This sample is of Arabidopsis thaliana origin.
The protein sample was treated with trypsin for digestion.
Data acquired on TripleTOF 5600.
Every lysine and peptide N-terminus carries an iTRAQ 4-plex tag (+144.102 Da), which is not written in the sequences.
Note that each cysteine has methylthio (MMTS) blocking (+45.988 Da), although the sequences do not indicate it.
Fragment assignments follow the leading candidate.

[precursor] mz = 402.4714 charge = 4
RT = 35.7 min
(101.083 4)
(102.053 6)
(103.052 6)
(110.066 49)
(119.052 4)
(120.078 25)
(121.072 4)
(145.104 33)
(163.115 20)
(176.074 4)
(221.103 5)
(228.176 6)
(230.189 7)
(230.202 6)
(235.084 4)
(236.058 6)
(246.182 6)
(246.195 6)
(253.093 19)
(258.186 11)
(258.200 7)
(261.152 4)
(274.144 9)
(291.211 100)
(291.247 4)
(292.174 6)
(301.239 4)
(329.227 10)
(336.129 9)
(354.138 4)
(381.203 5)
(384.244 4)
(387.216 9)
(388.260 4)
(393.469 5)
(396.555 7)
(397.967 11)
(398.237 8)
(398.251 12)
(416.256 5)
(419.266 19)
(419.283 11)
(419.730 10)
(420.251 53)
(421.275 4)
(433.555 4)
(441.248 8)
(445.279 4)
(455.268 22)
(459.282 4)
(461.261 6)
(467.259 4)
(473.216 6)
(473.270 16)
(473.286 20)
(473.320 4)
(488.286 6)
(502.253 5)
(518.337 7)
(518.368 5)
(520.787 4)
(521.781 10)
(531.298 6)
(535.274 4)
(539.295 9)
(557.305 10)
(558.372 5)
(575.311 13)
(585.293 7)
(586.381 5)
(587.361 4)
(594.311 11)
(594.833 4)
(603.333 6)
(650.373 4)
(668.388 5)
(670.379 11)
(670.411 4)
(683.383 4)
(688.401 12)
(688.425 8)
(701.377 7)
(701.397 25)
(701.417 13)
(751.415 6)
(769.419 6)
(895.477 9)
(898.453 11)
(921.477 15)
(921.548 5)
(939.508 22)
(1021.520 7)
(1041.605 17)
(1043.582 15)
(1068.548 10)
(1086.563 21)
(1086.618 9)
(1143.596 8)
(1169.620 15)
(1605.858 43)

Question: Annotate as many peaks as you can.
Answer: 230.202 -> a1 | 261.152 -> y3²⁺ | 291.211 -> y1 | 301.239 -> a2 | 329.227 -> b2 | 336.129 -> internal DHT-H2O | 354.138 -> internal DHT | 388.260 -> a3 | 397.967 -> precursor-H2O⁴⁺ | 398.251 -> b3-H2O | 416.256 -> b3 | 419.730 -> b7²⁺ | 420.251 -> y2 | 455.268 -> b4-H2O | 473.286 -> b4 | 502.253 -> y7-H2O²⁺ | 594.311 -> b10²⁺ | 650.373 -> y4-H2O | 683.383 -> b6-H2O | 701.397 -> b6 | 751.415 -> y5-H2O | 769.419 -> y5 | 921.477 -> b8-H2O | 939.508 -> b8 | 1021.520 -> y7 | 1068.548 -> b9-H2O | 1086.563 -> b9 | 1169.620 -> b10-H2O

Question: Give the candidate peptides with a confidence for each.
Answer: LASGLDHTFTEK
How sure: very strong, 99%

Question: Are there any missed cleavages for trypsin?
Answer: None were missed.

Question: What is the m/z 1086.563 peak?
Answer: The peak at m/z 1086.563 comes from b9, that is, the first 9 residues (LASGLDHTF), charge 1+.